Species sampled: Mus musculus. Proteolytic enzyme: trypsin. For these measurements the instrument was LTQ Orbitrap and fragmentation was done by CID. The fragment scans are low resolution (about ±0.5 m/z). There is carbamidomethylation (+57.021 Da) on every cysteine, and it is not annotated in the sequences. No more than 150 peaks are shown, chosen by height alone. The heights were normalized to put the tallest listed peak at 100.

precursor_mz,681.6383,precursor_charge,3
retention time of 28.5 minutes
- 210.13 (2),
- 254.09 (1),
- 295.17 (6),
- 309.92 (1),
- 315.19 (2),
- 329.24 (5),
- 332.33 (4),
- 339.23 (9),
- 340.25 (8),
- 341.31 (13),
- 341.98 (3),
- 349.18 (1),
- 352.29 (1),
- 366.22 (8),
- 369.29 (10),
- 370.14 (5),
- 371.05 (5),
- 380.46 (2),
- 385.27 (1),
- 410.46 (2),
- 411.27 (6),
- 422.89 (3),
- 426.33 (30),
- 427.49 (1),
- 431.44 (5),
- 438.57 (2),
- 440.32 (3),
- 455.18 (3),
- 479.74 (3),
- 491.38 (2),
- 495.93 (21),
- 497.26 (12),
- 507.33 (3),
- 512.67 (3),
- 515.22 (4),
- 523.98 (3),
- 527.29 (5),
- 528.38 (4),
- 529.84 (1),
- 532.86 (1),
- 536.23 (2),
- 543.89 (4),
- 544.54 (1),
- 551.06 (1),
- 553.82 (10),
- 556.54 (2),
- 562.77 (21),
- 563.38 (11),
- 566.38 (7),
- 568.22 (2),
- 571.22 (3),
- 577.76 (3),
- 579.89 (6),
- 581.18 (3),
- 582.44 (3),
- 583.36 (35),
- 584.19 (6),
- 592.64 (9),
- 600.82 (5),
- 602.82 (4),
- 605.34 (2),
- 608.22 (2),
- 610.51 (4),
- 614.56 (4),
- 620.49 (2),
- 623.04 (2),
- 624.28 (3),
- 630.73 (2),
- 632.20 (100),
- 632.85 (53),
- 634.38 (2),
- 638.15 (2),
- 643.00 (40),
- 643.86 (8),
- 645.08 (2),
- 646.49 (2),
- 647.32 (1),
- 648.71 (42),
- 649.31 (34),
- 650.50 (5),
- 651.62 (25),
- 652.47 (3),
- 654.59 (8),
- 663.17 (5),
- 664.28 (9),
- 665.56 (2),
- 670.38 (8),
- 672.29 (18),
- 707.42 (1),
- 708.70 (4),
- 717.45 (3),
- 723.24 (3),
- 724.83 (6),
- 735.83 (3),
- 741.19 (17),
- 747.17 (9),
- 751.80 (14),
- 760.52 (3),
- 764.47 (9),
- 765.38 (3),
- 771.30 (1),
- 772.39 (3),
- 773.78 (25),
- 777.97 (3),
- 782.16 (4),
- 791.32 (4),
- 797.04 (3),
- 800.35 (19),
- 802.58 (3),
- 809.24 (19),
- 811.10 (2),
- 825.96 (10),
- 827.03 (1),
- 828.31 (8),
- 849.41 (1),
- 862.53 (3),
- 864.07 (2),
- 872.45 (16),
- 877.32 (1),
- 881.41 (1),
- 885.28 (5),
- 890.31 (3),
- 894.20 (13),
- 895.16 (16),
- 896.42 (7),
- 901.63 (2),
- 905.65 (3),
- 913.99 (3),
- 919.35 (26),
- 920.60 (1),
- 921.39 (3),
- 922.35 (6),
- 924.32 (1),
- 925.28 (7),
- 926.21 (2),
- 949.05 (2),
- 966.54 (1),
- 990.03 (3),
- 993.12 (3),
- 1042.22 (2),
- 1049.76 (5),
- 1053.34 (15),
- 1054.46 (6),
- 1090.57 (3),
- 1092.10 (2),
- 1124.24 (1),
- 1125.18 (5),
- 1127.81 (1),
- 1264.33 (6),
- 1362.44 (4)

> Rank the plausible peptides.
1. AGGGAGGGGGAASGPAAGT[+79.9663]PSAPGPR (98%)

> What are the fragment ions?
- 329.24: y3+
- 341.31: y7++
- 426.33: y4+
- 427.49: y4+ M+1
- 495.93: y10++
- 497.26: y5+
- 553.82: b17-H2O++
- 562.77: b17++
- 632.85: b19-H3PO4++
- 643.00: y14-H2O++
- 648.71: p-H3PO4+++
- 651.62: y14++
- 664.28: y7-NH3+
- 670.38: b11+
- 741.19: b12+
- 751.80: y17++
- 764.47: y8-H3PO4+
- 765.38: y8-H3PO4+ M+1
- 773.78: b21++
- 809.24: b22++ or b23-H3PO4++
- 828.31: b13+
- 885.28: b14+
- 919.35: y9+
- 1053.34: b16+
- 1054.46: b16+ M+1
- 1362.44: b19+

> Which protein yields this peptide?
Y box protein 2 (Ybx2, B2RUF0), residues 40 to 65.